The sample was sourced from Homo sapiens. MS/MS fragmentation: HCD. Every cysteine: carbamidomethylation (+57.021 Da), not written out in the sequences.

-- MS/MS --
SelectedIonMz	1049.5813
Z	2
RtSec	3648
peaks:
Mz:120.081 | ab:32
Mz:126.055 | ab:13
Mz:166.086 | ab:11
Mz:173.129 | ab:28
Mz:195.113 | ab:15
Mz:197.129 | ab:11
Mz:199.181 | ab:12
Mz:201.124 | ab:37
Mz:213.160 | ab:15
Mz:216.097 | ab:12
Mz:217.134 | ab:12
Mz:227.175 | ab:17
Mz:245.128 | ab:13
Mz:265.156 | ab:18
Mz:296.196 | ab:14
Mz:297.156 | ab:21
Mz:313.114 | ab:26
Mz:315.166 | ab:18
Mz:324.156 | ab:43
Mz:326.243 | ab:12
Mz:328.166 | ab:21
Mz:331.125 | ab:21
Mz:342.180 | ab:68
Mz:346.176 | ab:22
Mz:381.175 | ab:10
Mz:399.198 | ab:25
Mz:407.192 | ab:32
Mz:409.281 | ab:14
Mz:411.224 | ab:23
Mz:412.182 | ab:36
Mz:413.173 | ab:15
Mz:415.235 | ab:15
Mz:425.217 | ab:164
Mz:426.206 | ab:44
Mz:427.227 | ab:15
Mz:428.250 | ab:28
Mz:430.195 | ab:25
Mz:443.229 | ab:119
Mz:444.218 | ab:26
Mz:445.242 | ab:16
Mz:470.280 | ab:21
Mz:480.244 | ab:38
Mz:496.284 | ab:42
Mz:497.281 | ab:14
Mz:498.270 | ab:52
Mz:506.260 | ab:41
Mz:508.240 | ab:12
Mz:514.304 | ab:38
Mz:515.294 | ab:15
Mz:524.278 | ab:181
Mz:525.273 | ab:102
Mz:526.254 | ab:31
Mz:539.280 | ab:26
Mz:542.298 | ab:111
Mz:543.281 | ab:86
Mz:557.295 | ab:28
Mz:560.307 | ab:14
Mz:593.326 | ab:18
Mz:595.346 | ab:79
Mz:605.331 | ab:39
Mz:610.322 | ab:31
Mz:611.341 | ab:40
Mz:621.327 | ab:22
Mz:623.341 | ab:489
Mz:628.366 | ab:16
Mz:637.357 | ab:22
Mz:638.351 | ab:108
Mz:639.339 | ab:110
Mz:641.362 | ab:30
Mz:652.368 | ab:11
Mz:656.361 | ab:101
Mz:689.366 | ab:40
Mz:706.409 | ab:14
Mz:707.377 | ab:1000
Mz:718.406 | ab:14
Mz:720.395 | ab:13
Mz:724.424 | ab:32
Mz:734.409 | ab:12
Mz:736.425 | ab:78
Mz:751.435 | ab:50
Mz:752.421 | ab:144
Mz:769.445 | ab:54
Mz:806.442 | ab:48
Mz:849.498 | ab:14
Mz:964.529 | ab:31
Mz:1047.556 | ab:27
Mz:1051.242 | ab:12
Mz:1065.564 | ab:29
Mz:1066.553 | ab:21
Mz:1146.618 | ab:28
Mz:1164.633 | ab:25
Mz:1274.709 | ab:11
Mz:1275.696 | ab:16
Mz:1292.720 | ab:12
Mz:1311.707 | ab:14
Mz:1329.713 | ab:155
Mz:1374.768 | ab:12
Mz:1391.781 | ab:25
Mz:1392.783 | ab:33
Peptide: ILDNTVLPPETVVPPFTVF 99%
Molecular formula: C101H156N20O28
Precursor mass error: +3.9 ppm
Matched intensity: 66%
Bond coverage: 9 of 18
Source protein: Dynactin subunit 5 (DCTN5, Q9BTE1)
Position in protein: 128-146
Neutral mass: 2097.148 Da
Order not shown by the fragments: D3-T5, P8-V12, P15-T17
Ions assigned: imm F = 120.08 | y1 = 166.09 | int TV-28 = 173.13 | int PP = 195.11 | int VP = 197.13 | a2 = 199.18 | int TV = 201.12 | int VL = 213.16 | int NT = 216.10 | int PF-28 = 217.13 | b2 = 227.18 | int PF = 245.13 | y2 = 265.16 | int VVP = 296.20 | int NTV-18 = 297.16 | int DNT-18 = 313.11 | int NTV = 315.17 | int PPE = 324.16 | int PFT-18 = 328.17 | int DNT = 331.13 | int PPF = 342.18 | int PFT = 346.18 | int NTVL = 428.25 | int DNTV = 430.20 | int PPFT = 443.23 | int PFTV = 445.24 | b5-18 = 539.28 | int PPFTV = 542.30 | b5 = 557.30 | y5 = 610.32 | int PPETVV = 623.34 | a6 = 628.37 | b6-18 = 638.35 | b6-17 = 639.34 | b6 = 656.36 | y6-18 = 689.37 | y6 = 707.38 | b7-18 = 751.44 | b7-17 = 752.42 | b7 = 769.45 | y7 = 806.44 | b12-18 = 1274.71 | b12-17 = 1275.70 | b12 = 1292.72 | y12-18 = 1311.71 | y12 = 1329.71 | b13-17 = 1374.77 | b13 = 1391.78 | b13 isotope = 1392.78